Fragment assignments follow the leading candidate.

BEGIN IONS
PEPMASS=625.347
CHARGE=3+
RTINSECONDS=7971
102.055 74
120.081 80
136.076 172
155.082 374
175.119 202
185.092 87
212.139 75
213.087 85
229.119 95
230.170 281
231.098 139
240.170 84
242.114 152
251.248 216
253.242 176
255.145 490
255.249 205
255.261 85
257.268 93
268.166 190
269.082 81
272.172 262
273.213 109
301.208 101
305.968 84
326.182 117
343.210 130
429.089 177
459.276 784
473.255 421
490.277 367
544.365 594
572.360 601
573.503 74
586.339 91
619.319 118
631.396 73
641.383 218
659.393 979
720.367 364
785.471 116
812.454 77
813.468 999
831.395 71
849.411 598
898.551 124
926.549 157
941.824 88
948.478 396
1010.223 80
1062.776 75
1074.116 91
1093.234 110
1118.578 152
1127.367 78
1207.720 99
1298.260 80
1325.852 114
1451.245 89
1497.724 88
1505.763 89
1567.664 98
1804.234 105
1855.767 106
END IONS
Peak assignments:
813.468 → b7
659.393 → b5
459.276 → b3
572.360 → b4
849.411 → y7
544.365 → a4
255.145 → y2-NH3
473.255 → y4-NH3
948.478 → y8
155.082 → internal PG
490.277 → y4
720.367 → y6
230.170 → whole tag
272.172 → y2
641.383 → b5-H2O
175.119 → y1
268.166 → internal PGL
926.549 → b8
242.114 → internal SPG
1118.578 → y10
231.098 → internal ET
343.210 → y3
898.551 → a8
619.319 → y5
326.182 → y3-NH3
785.471 → a7
273.213 → a1
301.208 → b1
229.119 → internal VE
185.092 → internal SP
213.087 → internal ET-H2O
120.081 → imm(F)
102.055 → imm(E)
631.396 → a5
831.395 → y7-H2O
Likeliest peptide: [+229.1629]-ATGISPGLVETEFAPR
Match probability: 0.99
Modifications: a TMT 6/10/11-plex tag on the N-terminus
Calculated mass: 1873.0148 Da
Bond coverage: 14 of 15
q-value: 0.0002
Protein's organism: Cyprinodon variegatus
Observed mass: 1873.019 Da

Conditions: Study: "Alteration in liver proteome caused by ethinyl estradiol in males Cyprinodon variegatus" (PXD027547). organism=Cyprinodon variegatus. Experimental condition: run type: fraction series; material: liver; sex: male; TMT mix: 5 ethinyl estradiol 100 ng/L pools and 5 solvent control (DMSO) pools; time: 7 days exposure. Protease for the digest: trypsin. Source instrument: LTQ Orbitrap Elite.